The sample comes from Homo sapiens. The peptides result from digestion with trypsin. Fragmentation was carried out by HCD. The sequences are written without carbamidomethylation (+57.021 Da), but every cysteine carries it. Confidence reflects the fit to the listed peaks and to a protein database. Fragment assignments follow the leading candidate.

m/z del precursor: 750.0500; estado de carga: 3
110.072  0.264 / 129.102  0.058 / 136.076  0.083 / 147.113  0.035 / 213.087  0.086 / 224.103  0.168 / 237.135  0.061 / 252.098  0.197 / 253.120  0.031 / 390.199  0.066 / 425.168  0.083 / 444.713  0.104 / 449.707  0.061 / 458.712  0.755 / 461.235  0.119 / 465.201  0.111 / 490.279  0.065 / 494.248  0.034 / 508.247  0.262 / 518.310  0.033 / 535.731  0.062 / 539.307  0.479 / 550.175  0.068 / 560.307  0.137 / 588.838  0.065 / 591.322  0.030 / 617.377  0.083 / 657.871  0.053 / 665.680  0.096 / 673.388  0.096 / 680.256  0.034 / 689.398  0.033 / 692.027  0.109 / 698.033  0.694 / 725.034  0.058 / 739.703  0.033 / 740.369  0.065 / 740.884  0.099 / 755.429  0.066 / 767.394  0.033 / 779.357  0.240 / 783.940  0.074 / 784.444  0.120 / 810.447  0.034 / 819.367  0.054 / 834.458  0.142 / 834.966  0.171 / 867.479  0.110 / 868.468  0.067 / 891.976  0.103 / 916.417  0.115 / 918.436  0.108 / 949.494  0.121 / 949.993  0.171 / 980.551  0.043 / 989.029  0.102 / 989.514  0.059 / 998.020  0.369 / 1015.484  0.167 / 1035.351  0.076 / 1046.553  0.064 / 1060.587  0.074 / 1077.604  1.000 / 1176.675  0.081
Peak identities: y1 = 147.113, y3 = 390.199, y4 = 461.235, y5 = 560.307, y6 = 673.388, y7 = 810.447, y8 = 867.479, y9 = 980.551, y10 = 1077.604, y10^2 = 539.307, y11 = 1176.675, y11^2 = 588.838, y14^2 = 755.429, y15^2 = 783.940, y16^2 = 834.458, y17^2 = 891.976, y18^2 = 949.494, y19^2 = 998.020, y19^3 = 665.680, y20^2 = 1046.553, y20^3 = 698.033, y1-H2O = 129.102, y10-NH3 = 1060.587, y19-NH3^2 = 989.514, int(PD) = 213.087, int(VH) = 237.135, int(PPDD) = 425.168, int(PLGHI) = 518.310, int(PLGHIV) = 617.377, Imm-H = 110.072, y15^2 isotope = 784.444, y16^2 isotope = 834.966, y18^2 isotope = 949.993
Top candidate: [Acetyl]-NPPDDTGPVHVPLGHIVANEK [near certain, 99%]
Elemental formula: C99H154N28O32 | Error: -0.1 ppm | Backbone bonds with an ion: 17 of 20 | Protein: Fanconi anemia core complex-associated protein 24 (FAAP24, Q9BTP7) | Protein's organism: Homo sapiens | Observed mass: 2247.128 Da